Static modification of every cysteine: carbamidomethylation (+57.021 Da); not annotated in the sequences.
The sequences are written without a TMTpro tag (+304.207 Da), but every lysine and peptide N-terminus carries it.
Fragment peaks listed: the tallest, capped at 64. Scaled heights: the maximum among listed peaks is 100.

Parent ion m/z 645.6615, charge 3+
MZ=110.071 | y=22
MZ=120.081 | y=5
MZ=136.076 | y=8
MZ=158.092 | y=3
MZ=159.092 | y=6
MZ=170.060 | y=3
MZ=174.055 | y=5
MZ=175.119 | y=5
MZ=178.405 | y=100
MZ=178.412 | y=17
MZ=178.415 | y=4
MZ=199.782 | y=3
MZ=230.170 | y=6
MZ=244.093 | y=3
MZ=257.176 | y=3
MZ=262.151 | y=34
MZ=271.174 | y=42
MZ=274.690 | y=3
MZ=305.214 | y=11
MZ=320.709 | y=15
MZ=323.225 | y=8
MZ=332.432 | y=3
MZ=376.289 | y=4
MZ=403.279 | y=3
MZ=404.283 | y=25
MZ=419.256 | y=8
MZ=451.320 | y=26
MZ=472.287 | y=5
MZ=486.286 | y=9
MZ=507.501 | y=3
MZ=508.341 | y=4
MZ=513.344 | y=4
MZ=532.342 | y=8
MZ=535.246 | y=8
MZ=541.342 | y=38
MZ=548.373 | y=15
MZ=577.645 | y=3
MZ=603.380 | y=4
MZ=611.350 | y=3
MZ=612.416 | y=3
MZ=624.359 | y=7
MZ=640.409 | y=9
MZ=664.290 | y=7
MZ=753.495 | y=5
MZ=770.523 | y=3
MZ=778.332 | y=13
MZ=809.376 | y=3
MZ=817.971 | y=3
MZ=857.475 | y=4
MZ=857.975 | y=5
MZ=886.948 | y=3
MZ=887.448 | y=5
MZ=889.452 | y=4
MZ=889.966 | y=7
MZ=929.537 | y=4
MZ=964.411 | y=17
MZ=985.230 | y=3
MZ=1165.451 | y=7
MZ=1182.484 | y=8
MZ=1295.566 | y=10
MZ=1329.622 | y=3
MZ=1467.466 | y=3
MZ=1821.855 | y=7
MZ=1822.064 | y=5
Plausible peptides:
1) VHVLW(+31.99)WNESADSR (90%)
Chemical formula: C80[13C]7H128N22[15N]2O26
Matched intensity: 49%
Precursor neutral mass: 1933.963 Da
Stretches of unproven order: S9-D11
Interpreted peaks:
175.119 y1
262.151 y2
535.246 y5
664.290 y6
778.332 y7
964.411 y8
1182.484 y9
1295.566 y10
404.283 b1
541.342 b2
271.174 b2++
640.409 b3
320.709 b3++
753.495 b4
486.286 b5++
158.092 y1-NH3
1165.451 y9-NH3
376.289 a1
513.344 a2
612.416 a3
244.093 int. NE
110.071 imm H
159.092 imm W
305.214 whole tag

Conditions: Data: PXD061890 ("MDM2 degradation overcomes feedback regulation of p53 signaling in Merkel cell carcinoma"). Sample source (organism): Homo sapiens. The peptides result from digestion with trypsin. These are HCD spectra acquired on Orbitrap Fusion Lumos.